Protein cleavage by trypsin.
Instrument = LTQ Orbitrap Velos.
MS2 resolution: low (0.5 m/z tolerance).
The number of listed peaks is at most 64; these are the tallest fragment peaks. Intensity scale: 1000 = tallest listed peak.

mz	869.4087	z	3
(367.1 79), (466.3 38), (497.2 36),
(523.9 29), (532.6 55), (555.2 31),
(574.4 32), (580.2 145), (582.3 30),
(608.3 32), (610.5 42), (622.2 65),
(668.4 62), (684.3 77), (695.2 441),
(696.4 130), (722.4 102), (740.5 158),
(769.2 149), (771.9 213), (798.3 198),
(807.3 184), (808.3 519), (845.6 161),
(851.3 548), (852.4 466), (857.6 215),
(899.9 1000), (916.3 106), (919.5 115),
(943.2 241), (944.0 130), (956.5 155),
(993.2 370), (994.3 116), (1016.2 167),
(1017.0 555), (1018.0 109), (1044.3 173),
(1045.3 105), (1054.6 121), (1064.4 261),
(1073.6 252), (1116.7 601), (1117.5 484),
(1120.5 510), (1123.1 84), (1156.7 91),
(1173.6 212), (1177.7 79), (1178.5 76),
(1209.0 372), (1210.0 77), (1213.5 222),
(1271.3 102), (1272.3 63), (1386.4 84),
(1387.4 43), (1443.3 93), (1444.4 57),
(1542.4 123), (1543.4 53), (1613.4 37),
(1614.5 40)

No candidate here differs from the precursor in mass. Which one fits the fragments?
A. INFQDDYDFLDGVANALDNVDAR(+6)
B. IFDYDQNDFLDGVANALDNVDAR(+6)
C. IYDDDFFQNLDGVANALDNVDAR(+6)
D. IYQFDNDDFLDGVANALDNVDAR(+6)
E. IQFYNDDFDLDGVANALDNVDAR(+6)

Candidate C.

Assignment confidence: 0.99
Identified fragments:
367.1: y3
466.3: y4
497.2: y9(2+)
532.6: y10(2+)
580.2: y5
582.3: y11(2+)
622.2: b5
668.4: y13(2+)
695.2: y6
696.4: y6 isotope
722.4: b12(2+)
769.2: b6
771.9: b13(2+)
798.3: b14-18(2+)
807.3: b14(2+)
808.3: y7
899.9: b16(2+)
916.3: b7
919.5: y17(2+)
956.5: b17(2+)
993.2: y18(2+) or y9
1044.3: b8
1045.3: b8 isotope
1064.4: y10
1120.5: b20(2+)
1213.5: b22(2+)
1386.4: b11
1387.4: b11 isotope